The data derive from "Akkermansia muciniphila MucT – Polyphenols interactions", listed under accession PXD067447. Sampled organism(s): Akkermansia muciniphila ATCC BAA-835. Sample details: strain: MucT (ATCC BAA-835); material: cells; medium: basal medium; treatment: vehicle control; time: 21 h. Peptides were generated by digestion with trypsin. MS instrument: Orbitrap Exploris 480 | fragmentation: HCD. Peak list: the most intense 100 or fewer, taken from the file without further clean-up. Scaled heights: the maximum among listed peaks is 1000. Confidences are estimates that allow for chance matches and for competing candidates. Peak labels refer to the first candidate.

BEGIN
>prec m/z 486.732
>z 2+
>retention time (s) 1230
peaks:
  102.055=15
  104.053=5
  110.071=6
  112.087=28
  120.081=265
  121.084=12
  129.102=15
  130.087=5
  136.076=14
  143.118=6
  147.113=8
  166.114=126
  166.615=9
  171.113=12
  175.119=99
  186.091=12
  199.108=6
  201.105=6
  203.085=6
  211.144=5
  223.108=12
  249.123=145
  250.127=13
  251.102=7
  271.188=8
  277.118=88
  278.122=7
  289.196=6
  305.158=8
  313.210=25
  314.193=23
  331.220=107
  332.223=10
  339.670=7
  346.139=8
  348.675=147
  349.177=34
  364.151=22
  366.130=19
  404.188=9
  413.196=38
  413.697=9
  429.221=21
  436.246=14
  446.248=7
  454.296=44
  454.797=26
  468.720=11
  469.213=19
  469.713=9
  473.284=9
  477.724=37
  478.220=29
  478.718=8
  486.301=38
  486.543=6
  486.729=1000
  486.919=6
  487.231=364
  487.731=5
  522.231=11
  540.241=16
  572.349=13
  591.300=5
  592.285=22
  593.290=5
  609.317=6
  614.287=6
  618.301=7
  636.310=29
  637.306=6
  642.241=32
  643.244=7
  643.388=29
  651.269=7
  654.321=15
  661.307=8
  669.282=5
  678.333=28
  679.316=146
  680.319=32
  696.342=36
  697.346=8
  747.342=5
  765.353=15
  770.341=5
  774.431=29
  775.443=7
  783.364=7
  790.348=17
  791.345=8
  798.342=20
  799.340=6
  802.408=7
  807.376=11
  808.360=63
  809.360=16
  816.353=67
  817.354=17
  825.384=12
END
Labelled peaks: 175.119 is y(1) +R, 331.220 is y(2) +R, 446.248 is y(3) +D, 609.317 is y(4) +Y, 305.158 is y(4)^2, 696.342 is y(5) +S, 348.675 is y(5)^2, 825.384 is y(6) +E, 413.196 is y(6)^2, 277.118 is b(2) +FE, 364.151 is b(3) +S, 642.241 is b(5) +YD, 798.342 is b(6) +R, 313.210 is y(2)-H2O, 314.193 is y(2)-NH3, 429.221 is y(3)-NH3, 591.300 is y(4)-H2O, 592.285 is y(4)-NH3, 678.333 is y(5)-H2O, 679.316 is y(5)-NH3, 339.670 is y(5)-H2O^2, 807.376 is y(6)-H2O, 808.360 is y(6)-NH3, 404.188 is y(6)-H2O^2, 346.139 is b(3)-H2O, 249.123 is a(2), 477.724 is parent-H2O^2, 486.729 is parent^2, 223.108 is internal SY-CO, 251.102 is internal SY, 366.130 is internal SYD, 522.231 is internal SYDR, 102.055 is immonium E, 112.087 is immonium R-NH3, 120.081 is immonium F, 136.076 is immonium Y, 121.084 is immonium F M+1, 250.127 is a(2) M+1, 278.122 is b(2) M+1, 332.223 is y(2) M+1, 349.177 is y(5)^2 M+1, 413.697 is y(6)^2 M+1, 487.231 is parent^2 M+1, 487.731 is parent^2 M+2, 593.290 is y(4)-NH3 M+1, 643.244 is b(5) M+1, 680.319 is y(5)-NH3 M+1, 697.346 is y(5) M+1, 799.340 is b(6) M+1, 809.360 is y(6)-NH3 M+1
Ranked matches:
- FESYDRR (prob. 99%)
Calculated mass: 971.4461 Da | Share of listed intensity explained: 80% | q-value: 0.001 | From protein: GGGtGRT protein (Amuc_1903, B2UNK1) | Protein's organism: Akkermansia muciniphila | Specificity: one end was not made by the enzyme | Order not shown by the fragments: none